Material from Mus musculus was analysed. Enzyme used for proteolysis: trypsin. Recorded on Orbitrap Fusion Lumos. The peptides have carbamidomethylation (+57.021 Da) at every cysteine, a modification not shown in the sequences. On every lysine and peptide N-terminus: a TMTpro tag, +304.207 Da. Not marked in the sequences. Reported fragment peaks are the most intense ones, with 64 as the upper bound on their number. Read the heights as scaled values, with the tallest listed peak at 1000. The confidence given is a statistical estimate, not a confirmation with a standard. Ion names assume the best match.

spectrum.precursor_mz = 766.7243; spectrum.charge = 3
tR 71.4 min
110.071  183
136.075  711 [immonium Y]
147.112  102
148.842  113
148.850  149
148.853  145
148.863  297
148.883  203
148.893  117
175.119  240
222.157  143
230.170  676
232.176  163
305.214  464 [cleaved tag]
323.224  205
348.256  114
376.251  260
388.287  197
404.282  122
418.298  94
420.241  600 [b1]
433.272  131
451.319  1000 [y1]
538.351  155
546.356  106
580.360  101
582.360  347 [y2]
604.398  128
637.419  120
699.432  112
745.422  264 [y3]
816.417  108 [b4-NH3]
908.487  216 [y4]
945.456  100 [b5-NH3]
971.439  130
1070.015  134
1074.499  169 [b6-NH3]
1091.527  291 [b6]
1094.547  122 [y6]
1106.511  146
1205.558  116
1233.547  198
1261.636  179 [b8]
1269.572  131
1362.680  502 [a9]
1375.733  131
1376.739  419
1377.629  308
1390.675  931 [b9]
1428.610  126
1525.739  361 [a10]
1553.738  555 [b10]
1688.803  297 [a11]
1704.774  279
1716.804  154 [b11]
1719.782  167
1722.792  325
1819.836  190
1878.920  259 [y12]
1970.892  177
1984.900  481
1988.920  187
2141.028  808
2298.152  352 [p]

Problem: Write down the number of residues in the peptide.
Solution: The peptide is 13 residues long.

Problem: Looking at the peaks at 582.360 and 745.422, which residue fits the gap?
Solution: Difference 163.062, in line with tyrosine (Y) (residue mass 163.063).

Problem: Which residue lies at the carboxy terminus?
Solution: Lysine, K.

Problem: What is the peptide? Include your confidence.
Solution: DQREEELGEYYMK
Probability: 99%

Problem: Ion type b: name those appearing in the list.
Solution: b1, b6, b8, b9, b10 and b11.